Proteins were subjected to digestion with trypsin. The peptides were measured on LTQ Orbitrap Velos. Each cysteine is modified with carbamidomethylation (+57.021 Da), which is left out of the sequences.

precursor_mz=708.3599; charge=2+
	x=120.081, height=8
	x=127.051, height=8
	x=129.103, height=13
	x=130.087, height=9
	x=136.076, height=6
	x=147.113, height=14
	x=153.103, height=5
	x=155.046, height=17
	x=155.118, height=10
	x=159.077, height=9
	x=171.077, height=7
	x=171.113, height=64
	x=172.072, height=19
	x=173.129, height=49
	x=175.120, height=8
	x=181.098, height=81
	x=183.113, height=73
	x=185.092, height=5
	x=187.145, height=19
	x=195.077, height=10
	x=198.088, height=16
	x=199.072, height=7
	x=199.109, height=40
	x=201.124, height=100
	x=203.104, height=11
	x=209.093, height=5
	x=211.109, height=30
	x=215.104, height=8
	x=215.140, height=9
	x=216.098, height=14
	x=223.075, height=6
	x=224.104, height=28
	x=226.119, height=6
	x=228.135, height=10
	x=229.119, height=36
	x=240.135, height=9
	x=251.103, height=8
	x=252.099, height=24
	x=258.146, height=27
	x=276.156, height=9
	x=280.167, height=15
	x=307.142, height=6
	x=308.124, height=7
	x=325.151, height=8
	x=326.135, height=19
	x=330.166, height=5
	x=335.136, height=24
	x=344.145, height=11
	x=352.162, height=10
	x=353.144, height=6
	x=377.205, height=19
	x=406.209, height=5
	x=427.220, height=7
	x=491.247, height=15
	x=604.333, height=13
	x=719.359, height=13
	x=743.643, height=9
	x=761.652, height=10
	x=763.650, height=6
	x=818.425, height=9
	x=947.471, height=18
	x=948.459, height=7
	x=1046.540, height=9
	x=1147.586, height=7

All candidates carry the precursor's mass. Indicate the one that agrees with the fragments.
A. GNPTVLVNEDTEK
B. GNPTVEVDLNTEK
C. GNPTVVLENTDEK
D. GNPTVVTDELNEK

B

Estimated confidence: very high
Matched peaks: 129.103 (y1-H2O) | 130.087 (y1-NH3) | 147.113 (y1) | 155.046 (b2-NH3) | 172.072 (b2) | 252.099 (b3-NH3) | 258.146 (y2-H2O) | 276.156 (y2) | 326.135 (internal EVD-H2O) | 330.166 (internal TVE) | 344.145 (internal EVD) | 352.162 (b4-H2O) | 353.144 (b4-NH3) | 377.205 (y3) | 427.220 (internal PTVE) | 491.247 (y4) | 604.333 (y5) | 719.359 (y6) | 818.425 (y7) | 947.471 (y8) | 1046.540 (y9) | 1147.586 (y10)